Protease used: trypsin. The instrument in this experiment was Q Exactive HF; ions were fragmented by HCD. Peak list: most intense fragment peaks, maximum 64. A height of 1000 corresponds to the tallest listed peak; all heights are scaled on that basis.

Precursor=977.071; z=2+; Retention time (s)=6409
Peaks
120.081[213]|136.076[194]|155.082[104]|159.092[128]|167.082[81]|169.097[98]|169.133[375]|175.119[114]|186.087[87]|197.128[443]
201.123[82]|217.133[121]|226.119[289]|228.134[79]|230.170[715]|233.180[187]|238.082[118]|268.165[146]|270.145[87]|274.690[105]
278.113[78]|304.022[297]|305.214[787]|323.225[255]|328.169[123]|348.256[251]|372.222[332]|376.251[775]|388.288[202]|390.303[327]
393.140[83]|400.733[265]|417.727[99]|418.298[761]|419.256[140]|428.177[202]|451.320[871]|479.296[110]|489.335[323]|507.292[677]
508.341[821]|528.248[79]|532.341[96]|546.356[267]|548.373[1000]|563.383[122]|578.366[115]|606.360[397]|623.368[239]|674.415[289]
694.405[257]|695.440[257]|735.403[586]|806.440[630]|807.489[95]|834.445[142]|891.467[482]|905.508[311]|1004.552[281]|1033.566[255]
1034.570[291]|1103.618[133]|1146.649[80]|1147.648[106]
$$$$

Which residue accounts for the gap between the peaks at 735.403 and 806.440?
With a residue mass of 71.037, alanine (A) matches the gap of 71.037.

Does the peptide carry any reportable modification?
Modified: yes (a TMTpro tag on the N-terminus and a TMTpro tag on K13).

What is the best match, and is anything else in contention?
[TMTpro]-AMVEAVQLIADGK[TMTpro] - 99%

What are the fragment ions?
451.320 y1, 508.341 y2, 305.214 tag ion, 376.251 b1, 507.292 b2, 806.440 b5, 735.403 b4, 606.360 b3, 905.508 b6, 1034.570 b7 isotope, 694.405 y4, 1033.566 b7, 348.256 a1, 623.368 y3, 578.366 a3, 479.296 a2, 1147.648 b8 isotope, 807.489 y5, 1146.649 b8

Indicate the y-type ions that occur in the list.
y1, y2, y3, y4 and y5.